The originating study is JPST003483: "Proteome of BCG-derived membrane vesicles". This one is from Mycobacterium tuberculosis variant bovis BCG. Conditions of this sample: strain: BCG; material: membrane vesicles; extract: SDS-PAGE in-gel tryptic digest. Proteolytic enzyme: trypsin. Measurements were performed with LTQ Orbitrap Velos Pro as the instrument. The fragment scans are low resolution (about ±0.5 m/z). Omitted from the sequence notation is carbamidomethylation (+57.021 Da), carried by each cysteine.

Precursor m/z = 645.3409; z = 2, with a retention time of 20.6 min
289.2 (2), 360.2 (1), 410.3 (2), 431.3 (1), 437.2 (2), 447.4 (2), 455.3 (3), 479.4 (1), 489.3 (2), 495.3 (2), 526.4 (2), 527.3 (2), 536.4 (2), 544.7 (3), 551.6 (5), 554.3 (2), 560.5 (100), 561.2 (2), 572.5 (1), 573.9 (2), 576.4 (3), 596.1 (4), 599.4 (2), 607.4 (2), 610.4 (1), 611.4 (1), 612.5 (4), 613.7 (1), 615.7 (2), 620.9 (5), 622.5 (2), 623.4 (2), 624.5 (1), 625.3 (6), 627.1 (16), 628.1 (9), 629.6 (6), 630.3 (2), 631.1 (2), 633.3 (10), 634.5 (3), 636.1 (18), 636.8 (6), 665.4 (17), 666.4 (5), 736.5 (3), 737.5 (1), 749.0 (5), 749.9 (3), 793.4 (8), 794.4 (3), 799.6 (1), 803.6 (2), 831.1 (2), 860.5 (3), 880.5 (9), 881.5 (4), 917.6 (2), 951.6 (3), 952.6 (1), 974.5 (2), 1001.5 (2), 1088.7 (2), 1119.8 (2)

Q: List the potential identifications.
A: VAPAASGAPHAAGGR
Estimated confidence: 99%

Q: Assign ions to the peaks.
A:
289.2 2 none
360.2 1 none
410.3 2 b5
431.3 1 none
437.2 2 none
447.4 2 none
455.3 3 none
479.4 1 none
489.3 2 none
495.3 2 none
526.4 2 none
527.3 2 none
536.4 2 none
544.7 3 none
551.6 5 none
554.3 2 none
560.5 100 y13^2
561.2 2 none
572.5 1 none
573.9 2 none
576.4 3 none
596.1 4 none
599.4 2 none
607.4 2 none
610.4 1 none
611.4 1 none
612.5 4 none
613.7 1 none
615.7 2 none
620.9 5 none
622.5 2 none
623.4 2 none
624.5 1 none
625.3 6 b8
627.1 16 none
628.1 9 none
629.6 6 none
630.3 2 none
631.1 2 none
633.3 10 none
634.5 3 none
636.1 18 precursor-H2O^2
636.8 6 none
665.4 17 y7
666.4 5 y7+i
736.5 3 y8
737.5 1 y8+i
749.0 5 none
749.9 3 none
793.4 8 y9
794.4 3 y9+i
799.6 1 none
803.6 2 none
831.1 2 none
860.5 3 none
880.5 9 y10
881.5 4 y10+i
917.6 2 none
951.6 3 y11
952.6 1 y11+i
974.5 2 none
1001.5 2 b12
1088.7 2 none
1119.8 2 none

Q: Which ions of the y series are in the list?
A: y7, y8, y9, y10, y11 and y13.